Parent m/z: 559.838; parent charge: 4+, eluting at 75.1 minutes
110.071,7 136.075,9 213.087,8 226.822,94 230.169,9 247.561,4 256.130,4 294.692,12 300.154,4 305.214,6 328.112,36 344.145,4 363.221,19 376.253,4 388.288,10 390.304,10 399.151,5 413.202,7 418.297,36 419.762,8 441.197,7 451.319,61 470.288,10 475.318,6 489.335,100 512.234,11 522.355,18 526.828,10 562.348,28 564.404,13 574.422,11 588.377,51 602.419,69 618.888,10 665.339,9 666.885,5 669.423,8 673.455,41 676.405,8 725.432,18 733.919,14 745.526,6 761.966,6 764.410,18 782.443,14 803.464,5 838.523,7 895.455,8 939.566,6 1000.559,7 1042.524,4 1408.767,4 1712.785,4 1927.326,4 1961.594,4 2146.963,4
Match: [TMTpro]-IAIAPDDIAITLHHK[TMTpro] - 99%
PTMs: a TMTpro tag on the N-terminus and a TMTpro tag on K15
Chemical formula: C90[13C]14H172N22[15N]4O27
Calculated mass: 2235.3236 Da
Intensity explained: 71%
Backbone bonds with an ion: 14 of 14
Measured neutral mass: 2235.323 Da
Residues the ladder does not order: none
Fragment assignments: [(110.07, "immonium H"), (213.09, "int PD"), (294.69, "y2^2+"), (300.15, "int DIA"), (305.21, "cleaved tag"), (328.11, "int PDD"), (344.15, "int DDI"), (363.22, "y3^2+"), (390.30, "a1"), (399.15, "int APDD"), (418.30, "b1"), (419.76, "y4^2+"), (441.20, "int PDDI"), (451.32, "y1"), (470.29, "y5^2+"), (489.34, "b2"), (512.23, "int PDDIA"), (526.83, "y6^2+"), (562.35, "y7^2+"), (574.42, "a3"), (588.38, "y2"), (602.42, "b3"), (618.89, "y8^2+"), (673.46, "b4"), (676.41, "y9^2+"), (725.43, "y3"), (733.92, "y10^2+"), (782.44, "y11^2+"), (838.52, "y4"), (939.57, "y5"), (1000.56, "b7")]

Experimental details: The digest was prepared with trypsin. What were the spectra measured on? Orbitrap Fusion Lumos.